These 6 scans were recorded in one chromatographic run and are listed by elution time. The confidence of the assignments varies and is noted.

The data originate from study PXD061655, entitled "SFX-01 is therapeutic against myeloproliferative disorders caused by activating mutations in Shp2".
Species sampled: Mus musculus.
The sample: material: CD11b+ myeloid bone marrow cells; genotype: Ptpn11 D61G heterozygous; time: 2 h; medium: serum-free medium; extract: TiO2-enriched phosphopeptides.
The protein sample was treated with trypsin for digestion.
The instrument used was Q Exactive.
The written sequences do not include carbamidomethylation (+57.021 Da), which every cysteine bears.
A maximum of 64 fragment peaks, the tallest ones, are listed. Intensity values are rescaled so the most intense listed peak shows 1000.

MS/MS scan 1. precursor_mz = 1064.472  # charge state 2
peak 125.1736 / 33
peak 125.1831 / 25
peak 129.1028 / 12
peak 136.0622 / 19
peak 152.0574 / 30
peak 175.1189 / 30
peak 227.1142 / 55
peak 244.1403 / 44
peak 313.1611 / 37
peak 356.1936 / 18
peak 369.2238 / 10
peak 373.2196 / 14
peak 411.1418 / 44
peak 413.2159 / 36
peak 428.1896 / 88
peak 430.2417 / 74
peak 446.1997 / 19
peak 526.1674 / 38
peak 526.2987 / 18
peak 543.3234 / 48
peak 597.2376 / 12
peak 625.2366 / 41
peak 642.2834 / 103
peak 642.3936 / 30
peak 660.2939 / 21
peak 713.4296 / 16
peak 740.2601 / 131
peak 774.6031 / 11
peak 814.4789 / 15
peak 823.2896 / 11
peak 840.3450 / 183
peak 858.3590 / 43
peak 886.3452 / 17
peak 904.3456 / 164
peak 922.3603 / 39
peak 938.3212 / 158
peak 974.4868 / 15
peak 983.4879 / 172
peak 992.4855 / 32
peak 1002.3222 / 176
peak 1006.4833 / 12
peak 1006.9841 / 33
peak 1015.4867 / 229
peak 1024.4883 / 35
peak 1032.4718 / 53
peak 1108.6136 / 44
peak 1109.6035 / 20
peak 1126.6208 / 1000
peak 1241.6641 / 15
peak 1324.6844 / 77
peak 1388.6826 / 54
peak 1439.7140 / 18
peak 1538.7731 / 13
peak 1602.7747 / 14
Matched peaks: 175.1189: y1, 373.2196: y3, 430.2417: y4, 543.3234: y5, 642.3936: y6, 713.4296: y7, 814.4789: y8, 1126.6208: y12, 1388.6826: y14, 1602.7747: y16, 244.1403: b2, 411.1418: b3, 526.1674: b4, 625.2366: b5, 740.2601: b6, 1002.3222: b8, 356.1936: y3-NH3, 413.2159: y4-NH3, 526.2987: y5-NH3, 1108.6136: y12-H2O, 1109.6035: y12-NH3, 1324.6844: y14-CH4SO, 1439.7140: y15-CH4SO, 1538.7731: y16-CH4SO, 227.1142: b2-NH3, 313.1611: b3-H3PO4, 428.1896: b4-H3PO4, 642.2834: b6-H3PO4, 904.3456: b8-H3PO4, 938.3212: b8-CH4SO, 597.2376: a5, 1015.4867: prec-H3PO4++, 1032.4718: prec-CH4SO++
Best hit: SRS[Phospho]DVDM[Oxidation]DPGSATAVLGPTR (0.98)
Mods: phosphorylation on S3 and oxidation on M7
Molecular formula: C82H139N26O36PS
Theoretical neutral mass: 2126.9304 Da
Intensity explained: 79%
Precursor neutral mass: 2126.929 Da
Order not fixed by the main ion series: S1-R2, M7-D8, P9-A12, P18-T19

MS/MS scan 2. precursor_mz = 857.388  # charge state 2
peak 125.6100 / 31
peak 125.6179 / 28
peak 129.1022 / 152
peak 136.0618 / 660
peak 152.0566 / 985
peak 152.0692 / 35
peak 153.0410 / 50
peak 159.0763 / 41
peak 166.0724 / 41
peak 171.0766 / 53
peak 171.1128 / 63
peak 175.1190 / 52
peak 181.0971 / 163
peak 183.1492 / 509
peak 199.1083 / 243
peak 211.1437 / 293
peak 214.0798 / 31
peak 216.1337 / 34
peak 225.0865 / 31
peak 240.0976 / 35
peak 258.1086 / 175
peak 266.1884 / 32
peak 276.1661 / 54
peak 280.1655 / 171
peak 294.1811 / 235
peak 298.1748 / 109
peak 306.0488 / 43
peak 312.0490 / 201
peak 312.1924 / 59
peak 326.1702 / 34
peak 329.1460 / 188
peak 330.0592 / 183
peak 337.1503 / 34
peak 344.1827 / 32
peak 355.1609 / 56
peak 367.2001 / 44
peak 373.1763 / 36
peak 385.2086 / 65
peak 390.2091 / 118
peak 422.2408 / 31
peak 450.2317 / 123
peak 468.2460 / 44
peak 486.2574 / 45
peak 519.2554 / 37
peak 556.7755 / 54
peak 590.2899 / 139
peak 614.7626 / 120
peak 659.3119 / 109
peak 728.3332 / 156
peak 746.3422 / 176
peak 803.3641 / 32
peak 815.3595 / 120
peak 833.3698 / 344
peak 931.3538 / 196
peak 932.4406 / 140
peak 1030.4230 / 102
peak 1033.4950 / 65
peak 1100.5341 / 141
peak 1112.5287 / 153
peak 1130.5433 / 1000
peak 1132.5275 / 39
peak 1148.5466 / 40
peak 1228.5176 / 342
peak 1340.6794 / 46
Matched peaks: 175.1190: y1, 276.1661: y2, 390.2091: y3, 519.2554: y4, 590.2899: y5, 931.3538: y8, 1030.4230: y9, 1228.5176: y11, 614.7626: y11++, 373.1763: b4, 486.2574: b5, 659.3119: y6-H3PO4, 746.3422: y7-H3PO4, 833.3698: y8-H3PO4, 932.4406: y9-H3PO4, 1033.4950: y10-H3PO4, 1130.5433: y11-H3PO4, 1340.6794: y13-H3PO4, 258.1086: b3-H2O, 355.1609: b4-H2O, 468.2460: b5-H2O, 280.1655: PTV-H2O internal, 294.1811: TPL-H2O internal, 298.1748: PTV internal, 312.1924: TPL internal, 385.2086: PTVS internal
Best hit: SSTPLPTVSSS[Phospho]AENTR (0.90); else SSTPLPTVSS[Phospho]SAENTR (0.05)
The doubt is over which residue is modified.
Mods: phosphorylation on S11
Molecular formula: C66H113N20O31P
Theoretical neutral mass: 1712.7618 Da
Intensity explained: 44%
Precursor neutral mass: 1712.761 Da
Order not fixed by the main ion series: S1-P4, P6-T7, S9-S11

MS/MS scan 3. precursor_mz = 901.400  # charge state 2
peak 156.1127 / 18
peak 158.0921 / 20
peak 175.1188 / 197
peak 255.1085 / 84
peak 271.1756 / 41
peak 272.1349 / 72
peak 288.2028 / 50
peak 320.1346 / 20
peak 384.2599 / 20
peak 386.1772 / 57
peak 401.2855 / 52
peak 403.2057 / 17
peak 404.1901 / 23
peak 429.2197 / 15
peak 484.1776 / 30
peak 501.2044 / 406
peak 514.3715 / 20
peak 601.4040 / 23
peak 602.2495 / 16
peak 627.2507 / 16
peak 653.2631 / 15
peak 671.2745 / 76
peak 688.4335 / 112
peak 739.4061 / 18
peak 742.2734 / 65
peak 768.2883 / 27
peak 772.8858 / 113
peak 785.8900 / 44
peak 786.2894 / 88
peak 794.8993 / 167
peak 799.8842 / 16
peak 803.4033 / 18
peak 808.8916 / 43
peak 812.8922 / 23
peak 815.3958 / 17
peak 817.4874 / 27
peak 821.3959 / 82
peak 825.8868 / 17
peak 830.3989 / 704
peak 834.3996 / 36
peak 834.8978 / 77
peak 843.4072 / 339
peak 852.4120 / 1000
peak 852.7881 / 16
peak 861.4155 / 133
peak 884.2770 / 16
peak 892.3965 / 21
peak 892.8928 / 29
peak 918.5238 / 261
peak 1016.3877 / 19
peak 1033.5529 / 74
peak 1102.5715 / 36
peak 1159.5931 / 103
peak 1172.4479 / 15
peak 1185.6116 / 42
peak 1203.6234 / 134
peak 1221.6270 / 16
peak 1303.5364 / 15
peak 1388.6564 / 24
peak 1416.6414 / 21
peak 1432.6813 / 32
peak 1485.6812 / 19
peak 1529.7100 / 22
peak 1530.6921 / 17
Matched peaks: 175.1188: y1, 288.2028: y2, 401.2855: y3, 514.3715: y4, 601.4040: y5, 688.4335: y6, 918.5238: y8, 1033.5529: y9, 272.1349: b2, 386.1772: b4, 501.2044: b5, 602.2495: b6, 884.2770: b8, 158.0921: y1-NH3, 271.1756: y2-NH3, 384.2599: y3-NH3, 1102.5715: y10-H3PO4, 1203.6234: y11-H3PO4, 1432.6813: y14-H3PO4, 794.8993: y15-H3PO4++, 255.1085: b2-NH3, 484.1776: b5-NH3, 671.2745: b7-H3PO4, 1016.3877: b10-H3PO4, 1303.5364: b13-H3PO4, 1529.7100: b15-H3PO4, 852.4120: prec-H3PO4++, 892.3965: prec-H2O++, 892.8928: prec-NH3++
Best hit: DRGGDTS[Phospho]DTESSIIIR (0.98)
Mods: phosphorylation on S7
Molecular formula: C68H117N22O33P
Theoretical neutral mass: 1800.7891 Da
Intensity explained: 58%
Precursor neutral mass: 1800.785 Da
Order not fixed by the main ion series: D1-R2, T9-E10

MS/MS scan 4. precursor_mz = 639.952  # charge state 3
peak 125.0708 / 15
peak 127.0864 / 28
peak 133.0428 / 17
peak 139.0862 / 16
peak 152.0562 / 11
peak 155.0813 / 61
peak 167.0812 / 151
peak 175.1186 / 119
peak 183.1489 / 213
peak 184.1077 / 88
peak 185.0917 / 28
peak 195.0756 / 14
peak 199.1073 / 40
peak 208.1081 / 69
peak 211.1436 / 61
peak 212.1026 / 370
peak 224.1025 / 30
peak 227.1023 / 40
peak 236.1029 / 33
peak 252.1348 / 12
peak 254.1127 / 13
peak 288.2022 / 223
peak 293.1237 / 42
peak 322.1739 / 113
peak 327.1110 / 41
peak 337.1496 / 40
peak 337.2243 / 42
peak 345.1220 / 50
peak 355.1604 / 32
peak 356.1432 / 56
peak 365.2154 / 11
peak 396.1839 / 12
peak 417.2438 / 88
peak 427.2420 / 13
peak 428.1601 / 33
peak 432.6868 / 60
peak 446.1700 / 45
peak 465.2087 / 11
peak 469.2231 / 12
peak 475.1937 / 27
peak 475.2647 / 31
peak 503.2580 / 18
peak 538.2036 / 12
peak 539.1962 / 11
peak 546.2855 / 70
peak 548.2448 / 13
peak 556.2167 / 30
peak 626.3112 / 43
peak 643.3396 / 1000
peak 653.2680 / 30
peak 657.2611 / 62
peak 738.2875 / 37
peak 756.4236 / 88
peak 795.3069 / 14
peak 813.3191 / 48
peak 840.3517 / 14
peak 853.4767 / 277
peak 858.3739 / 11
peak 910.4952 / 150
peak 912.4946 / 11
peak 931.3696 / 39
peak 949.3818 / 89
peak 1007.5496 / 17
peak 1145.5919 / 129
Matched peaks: 175.1186: y1, 288.2022: y2, 417.2438: y3, 546.2855: y4, 643.3396: y5, 322.1739: y5++, 756.4236: y6, 853.4767: y7, 427.2420: y7++, 910.4952: y8, 1007.5496: y9, 212.1026: b2, 396.1839: b4, 556.2167: b5, 657.2611: b6, 626.3112: y5-NH3, 195.0756: b2-NH3, 538.2036: b5-H2O, 539.1962: b5-NH3, 813.3191: b8-H3PO4, 184.1077: a2, 127.0864: PG-CO internal, 155.0813: PG internal, 167.0812: PS-H2O internal, 183.1489: PL-CO internal, 185.0917: PS internal, 199.1073: PE-CO internal, 211.1436: PL internal, 227.1023: PE internal, 252.1348: PGP internal, 327.1110: PSC-H2O internal, 345.1220: PSC internal, 356.1432: PEE internal, 365.2154: PGPL internal, 446.1700: PSCT internal, 133.0428: imm(C(cam))
Best hit: PNPSCTSS[Phospho]PGPLPEEIR (0.60); else PNPSCTS[Phospho]SPGPLPEEIR (0.35)
The doubt is over which residue is modified.
Precursor neutral mass: 1916.834 Da

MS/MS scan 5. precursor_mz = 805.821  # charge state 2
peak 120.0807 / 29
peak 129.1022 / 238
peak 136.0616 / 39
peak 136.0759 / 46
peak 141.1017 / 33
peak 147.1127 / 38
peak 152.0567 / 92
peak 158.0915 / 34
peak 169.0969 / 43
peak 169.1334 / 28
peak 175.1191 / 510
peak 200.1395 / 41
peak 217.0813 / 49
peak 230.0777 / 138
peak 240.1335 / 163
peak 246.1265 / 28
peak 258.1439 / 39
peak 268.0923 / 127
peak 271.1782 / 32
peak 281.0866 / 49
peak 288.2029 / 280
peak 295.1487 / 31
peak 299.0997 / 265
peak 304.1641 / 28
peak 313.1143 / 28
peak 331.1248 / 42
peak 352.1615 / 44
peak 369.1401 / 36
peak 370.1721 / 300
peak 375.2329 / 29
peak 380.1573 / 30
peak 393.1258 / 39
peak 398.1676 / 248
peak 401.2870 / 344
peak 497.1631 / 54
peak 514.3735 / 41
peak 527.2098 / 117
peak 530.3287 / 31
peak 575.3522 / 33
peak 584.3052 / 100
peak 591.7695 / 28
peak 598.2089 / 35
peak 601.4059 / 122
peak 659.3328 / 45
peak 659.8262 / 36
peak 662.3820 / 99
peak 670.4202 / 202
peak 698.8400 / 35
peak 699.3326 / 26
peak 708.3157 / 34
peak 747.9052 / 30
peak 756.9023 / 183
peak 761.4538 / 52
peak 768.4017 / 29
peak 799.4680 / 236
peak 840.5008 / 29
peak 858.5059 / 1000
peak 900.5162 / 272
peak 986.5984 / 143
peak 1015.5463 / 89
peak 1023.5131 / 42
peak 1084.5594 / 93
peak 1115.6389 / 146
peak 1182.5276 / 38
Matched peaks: 175.1191: y1, 288.2029: y2, 401.2870: y3, 514.3735: y4, 601.4059: y5, 768.4017: y6, 230.0777: b3, 331.1248: b4, 158.0915: y1-NH3, 271.1782: y2-NH3, 670.4202: y6-H3PO4, 799.4680: y7-H3PO4, 900.5162: y8-H3PO4, 1015.5463: y9-H3PO4, 591.7695: y10-H3PO4++, 313.1143: b4-H2O, 497.1631: ES[Phospho]SI internal
Best hit: GGDTS[Phospho]DTES[Phospho]SIIIR (0.95)
Mods: phosphorylation on S5 and phosphorylation on S9
Molecular formula: C58H101N17O32P2
Theoretical neutral mass: 1609.6274 Da
Intensity explained: 36%
Precursor neutral mass: 1609.627 Da
Order not fixed by the main ion series: G1-D3, S5-E8

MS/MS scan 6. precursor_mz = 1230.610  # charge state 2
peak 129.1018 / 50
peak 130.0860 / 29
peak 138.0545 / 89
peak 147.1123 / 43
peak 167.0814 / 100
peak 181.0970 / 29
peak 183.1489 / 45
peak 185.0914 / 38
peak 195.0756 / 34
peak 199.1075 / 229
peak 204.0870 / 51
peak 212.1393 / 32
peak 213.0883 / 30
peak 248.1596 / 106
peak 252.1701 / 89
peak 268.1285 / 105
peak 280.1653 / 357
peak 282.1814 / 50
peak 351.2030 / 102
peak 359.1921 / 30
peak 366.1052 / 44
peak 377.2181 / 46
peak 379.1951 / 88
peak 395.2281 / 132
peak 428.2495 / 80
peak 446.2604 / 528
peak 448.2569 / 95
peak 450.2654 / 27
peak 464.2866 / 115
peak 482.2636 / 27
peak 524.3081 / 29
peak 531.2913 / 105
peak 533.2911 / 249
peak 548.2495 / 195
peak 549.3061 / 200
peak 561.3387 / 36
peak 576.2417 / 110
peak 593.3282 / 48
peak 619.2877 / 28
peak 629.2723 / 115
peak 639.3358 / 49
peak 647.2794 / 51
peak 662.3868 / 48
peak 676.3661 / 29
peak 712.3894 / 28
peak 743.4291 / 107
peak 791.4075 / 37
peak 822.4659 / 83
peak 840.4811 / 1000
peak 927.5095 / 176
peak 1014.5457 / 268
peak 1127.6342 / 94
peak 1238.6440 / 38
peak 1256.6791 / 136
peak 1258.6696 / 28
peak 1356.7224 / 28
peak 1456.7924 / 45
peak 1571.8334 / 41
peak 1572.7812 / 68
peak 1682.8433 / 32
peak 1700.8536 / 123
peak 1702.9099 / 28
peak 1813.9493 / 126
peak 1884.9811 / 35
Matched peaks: 147.1123: y1, 248.1596: y2, 446.2604: y4, 533.2911: y5, 743.4291: y7, 840.4811: y8, 927.5095: y9, 1014.5457: y10, 1127.6342: y11, 1256.6791: y12, 1456.7924: y14, 1700.8536: y16, 1813.9493: y17, 1884.9811: y18, 199.1075: b2, 366.1052: b3, 576.2417: b5, 647.2794: b6, 129.1018: y1-H2O, 130.0860: y1-NH3, 428.2495: y4-H2O, 822.4659: y8-H2O, 1682.8433: y16-H2O, 181.0970: b2-H2O, 268.1285: b3-H3PO4, 549.3061: b6-H3PO4, 629.2723: b6-H2O, 662.3868: b7-H3PO4, 548.2495: a5, 619.2877: a6, 167.0814: SP-H2O internal, 185.0914: SP internal, 282.1814: PLA internal, 395.2281: SPPL internal, 524.3081: PLALE internal, 593.3282: PPLSPT internal, 639.3358: PLALED internal
Best hit: TPS[Phospho]PLALEDTVELSSPPLSPTTK (0.98)
Mods: phosphorylation on S3
Molecular formula: C105H175N24O41P
Theoretical neutral mass: 2459.2084 Da
Intensity explained: 74%
Precursor neutral mass: 2459.205 Da
Order not fixed by the main ion series: T1-P2, P4-L5, E8-D9, T10-V11, P17-L18, P20-T21